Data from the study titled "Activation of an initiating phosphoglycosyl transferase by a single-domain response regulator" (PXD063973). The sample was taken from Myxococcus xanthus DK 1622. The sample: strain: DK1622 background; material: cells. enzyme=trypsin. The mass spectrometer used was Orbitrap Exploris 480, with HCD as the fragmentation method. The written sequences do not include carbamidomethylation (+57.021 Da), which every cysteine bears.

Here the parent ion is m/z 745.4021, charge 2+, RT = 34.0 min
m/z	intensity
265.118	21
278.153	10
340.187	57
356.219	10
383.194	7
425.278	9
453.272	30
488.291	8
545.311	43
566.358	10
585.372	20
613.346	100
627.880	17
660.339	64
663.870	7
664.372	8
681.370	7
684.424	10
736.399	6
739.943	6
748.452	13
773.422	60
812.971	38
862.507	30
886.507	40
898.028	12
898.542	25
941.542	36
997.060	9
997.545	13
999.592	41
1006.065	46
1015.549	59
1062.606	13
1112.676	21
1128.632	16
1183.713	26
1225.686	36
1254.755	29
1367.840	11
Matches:
1. YTPLEIIN[Deamidated]GPLMK (0.99)
Modified residues: deamidation on N8; Molecular formula: C69H112N14O20S; Monoisotopic mass: 1488.7898 Da; Precursor error: -0.1 ppm; Matched intensity: 59%; Taxon: Myxococcus xanthus
Interpreted peaks: y2+ (278.153); y4+ (488.291); y5+ (545.311); y6+ (660.339); y7+ (773.422); y8+ (886.507); y9+ (1015.549); y10+ (1128.632); y11+ (1225.686); y11++ (613.346); y12++ (663.870); b2+ (265.118); y9-H2O+ (997.545); prec-H2O++ (736.399); int(PLE) (340.187); int(LEI) (356.219); int(IN[Deamidated]GP) (383.194); int(PLEI) (453.272); int(PLEII) (566.358); y12++ 13C (664.372)